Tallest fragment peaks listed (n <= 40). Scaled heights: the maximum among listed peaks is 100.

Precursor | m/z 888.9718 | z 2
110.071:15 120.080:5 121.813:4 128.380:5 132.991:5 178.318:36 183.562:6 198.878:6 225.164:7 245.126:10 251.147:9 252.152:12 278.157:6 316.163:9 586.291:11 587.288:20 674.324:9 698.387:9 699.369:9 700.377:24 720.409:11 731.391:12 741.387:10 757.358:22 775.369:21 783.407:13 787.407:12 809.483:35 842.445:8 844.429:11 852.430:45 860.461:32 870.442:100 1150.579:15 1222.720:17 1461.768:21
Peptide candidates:
1. PFAPTINTTNPTLHPR | 90%
Elemental formula: C80H125N23O23
Calculated monoisotopic mass: 1775.9319 Da
Mass error: -1.6 ppm
Share of listed intensity explained: 18%
Bond coverage: 5 of 15
Neutral mass: 1775.929 Da
Residues whose order the peaks leave open: P1-F2, P4-I6, T8-N10, P11-R16
Ions assigned: {"110.071": "imm. H", "120.080": "imm. F", "245.126": "b2", "316.163": "b3", "720.409": "y6", "731.391": "y13^2+", "741.387": "b7", "1150.579": "y10", "1461.768": "y13"}

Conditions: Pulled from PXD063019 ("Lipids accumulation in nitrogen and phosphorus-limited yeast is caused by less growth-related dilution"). Organisms in this study: Yarrowia lipolytica and Rhodotorula toruloides. The sample: strain: IFO0880; material: cells; method: label-free data-dependent acquisition, Orbitrap Fusion Lumos. The enzyme used for digestion was trypsin. Ions fragmented via HCD.